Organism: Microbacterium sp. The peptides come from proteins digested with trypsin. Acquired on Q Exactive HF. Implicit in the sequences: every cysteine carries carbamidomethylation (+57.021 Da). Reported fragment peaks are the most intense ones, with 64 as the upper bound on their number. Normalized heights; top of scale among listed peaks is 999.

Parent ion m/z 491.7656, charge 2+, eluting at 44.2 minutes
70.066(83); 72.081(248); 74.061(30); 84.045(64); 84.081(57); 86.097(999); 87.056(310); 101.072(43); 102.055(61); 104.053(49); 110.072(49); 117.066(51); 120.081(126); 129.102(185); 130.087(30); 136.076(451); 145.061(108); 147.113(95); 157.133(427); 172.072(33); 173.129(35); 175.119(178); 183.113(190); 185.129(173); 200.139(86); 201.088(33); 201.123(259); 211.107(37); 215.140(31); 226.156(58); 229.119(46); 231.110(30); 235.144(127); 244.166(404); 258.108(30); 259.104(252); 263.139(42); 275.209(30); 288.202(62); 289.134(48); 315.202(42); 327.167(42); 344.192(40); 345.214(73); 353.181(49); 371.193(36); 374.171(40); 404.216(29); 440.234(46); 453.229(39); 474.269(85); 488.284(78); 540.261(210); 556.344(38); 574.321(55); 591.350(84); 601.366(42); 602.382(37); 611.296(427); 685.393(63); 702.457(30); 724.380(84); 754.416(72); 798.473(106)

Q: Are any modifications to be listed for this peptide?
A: No, there is none to report.

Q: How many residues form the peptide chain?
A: The peptide is 8 residues long.

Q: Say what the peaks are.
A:
| m/z | ion |
|---|---|
| 147.113 | y1 |
| 244.166 | y2 |
| 345.214 | y3 |
| 591.350 | y5 |
| 754.416 | y6 |
| 229.119 | b2 |
| 129.102 | y1-18 |
| 130.087 | y1-17 |
| 226.156 | y2-18 |
| 474.269 | y4-18 |
| 574.321 | y5-17 |
| 211.107 | b2-18 |
| 374.171 | b3-18 |
| 102.055 | a1 |
| 201.123 | a2 |
| 70.066 | imm P |
| 72.081 | imm V |
| 74.061 | imm T |
| 84.045 | imm E-18 |
| 84.081 | imm K-17 |
| 120.081 | imm F |
| 136.076 | imm Y |

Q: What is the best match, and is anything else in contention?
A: EVYVFTPK [0.99]
Probable co-eluting peptide: SGNIASFMR (2+, m/z 491.74): b2 145.061, y1 175.119, b3 259.104, y3 453.229, y4 540.261, y5 611.296, y6 724.380